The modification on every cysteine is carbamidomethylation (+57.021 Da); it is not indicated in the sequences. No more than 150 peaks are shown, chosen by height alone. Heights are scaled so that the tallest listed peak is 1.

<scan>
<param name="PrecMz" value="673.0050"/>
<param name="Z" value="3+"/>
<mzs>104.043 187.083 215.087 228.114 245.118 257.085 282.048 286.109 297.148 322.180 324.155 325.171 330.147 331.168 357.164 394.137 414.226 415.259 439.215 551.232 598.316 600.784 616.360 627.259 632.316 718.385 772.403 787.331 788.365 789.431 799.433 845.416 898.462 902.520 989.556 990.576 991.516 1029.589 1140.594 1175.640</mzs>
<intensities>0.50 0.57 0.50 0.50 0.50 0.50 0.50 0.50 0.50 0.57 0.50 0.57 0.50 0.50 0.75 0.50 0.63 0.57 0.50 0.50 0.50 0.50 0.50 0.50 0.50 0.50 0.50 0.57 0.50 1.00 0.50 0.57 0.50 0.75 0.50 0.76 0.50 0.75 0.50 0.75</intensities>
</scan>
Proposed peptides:
1. DVLPGTCVWSIASELIEK (high, 90%)
Modifications: only the fixed ones; Formula: C90H145N21O29S; Monoisotopic mass: 2016.0238 Da; Precursor error: -15.2 ppm; Matched intensity: 20%; Protein match: Myeloid differentiation primary response protein MyD88 (MYD88, Q99836); Position in protein: 197-214; Species: Homo sapiens
Ions assigned:
- 718.385: y6
- 789.431: y7
- 902.520: y8
- 989.556: y9
- 1175.640: y10
- 845.416: y15(2+)
- 772.403: y7-NH3

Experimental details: The sample was sourced from Homo sapiens. Deep one-shot shotgun proteome profiling of a human induced pluripotent stem cell line using a two-meter monolithic silica C18 capillary column without prefractionation. Measurements were done in triplicate to build a customized protein database; there are no experimental groups. Experimental condition: strain: induced pluripotent stem cell line 606A1, passage 46; material: cell lysate. The proteins underwent trypsin digestion. Spectrometer: TripleTOF 5600.